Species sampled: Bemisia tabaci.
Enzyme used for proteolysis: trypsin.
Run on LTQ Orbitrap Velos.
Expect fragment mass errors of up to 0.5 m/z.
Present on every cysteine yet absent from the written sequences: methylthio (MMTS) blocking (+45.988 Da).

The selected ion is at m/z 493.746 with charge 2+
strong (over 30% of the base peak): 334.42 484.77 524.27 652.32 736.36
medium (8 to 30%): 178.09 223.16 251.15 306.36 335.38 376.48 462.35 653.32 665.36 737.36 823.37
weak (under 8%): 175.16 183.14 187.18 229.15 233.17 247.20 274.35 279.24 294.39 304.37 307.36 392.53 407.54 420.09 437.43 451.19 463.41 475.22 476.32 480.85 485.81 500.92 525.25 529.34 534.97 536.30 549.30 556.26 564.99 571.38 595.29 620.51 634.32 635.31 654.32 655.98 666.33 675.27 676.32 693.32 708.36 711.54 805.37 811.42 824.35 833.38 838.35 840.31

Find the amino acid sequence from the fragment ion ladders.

In neutral form, the 2+ precursor at m/z 493.746 has a mass of 985.477 Da.

y ions in order from the C-terminus, measured from water plus a proton (19.018):
y? 536.30: +517.28 = residues left unassigned
y? 665.36: +129.06 = E
y? 736.36: +71.00 = A
y? 823.37: +87.01 = S
Final y -> MH+: 163.11 = Y

From a start of one proton (1.007), the b ions read from the N-terminal end:
b2 251.15: +250.14 = a gap, perhaps C(+45.99) + T, or H + L/I, or S + Y
b4 451.19: +200.04 = a gap, perhaps A + E, or L/I + S, or T + V
b6 693.32: +242.13 = a gap, perhaps E + L/I, or K/Q + N
b7 840.31: +146.99 = F
From the last b ion to the whole peptide (MH+ - H2O): 128.16 = K/Q

These singly charged ions give only part of the sequence: YSAE[gap 242.13]F(K/Q).

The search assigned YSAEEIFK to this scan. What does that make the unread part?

Gap 242.13 -> EI (242.127)
Whole peptide: calculated 985.476 Da, measured 985.477.

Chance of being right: 99%
Ions assigned:
mz,ion
223.16,a2
233.17,b2-H2O
251.15,b2
451.19,b4
484.77,precursor-H2O(2+)
536.30,y4
665.36,y5
666.33,y5 13C
675.27,b6-H2O
693.32,b6
736.36,y6
737.36,y6 13C
805.37,y7-H2O
823.37,y7
824.35,y7 13C
840.31,b7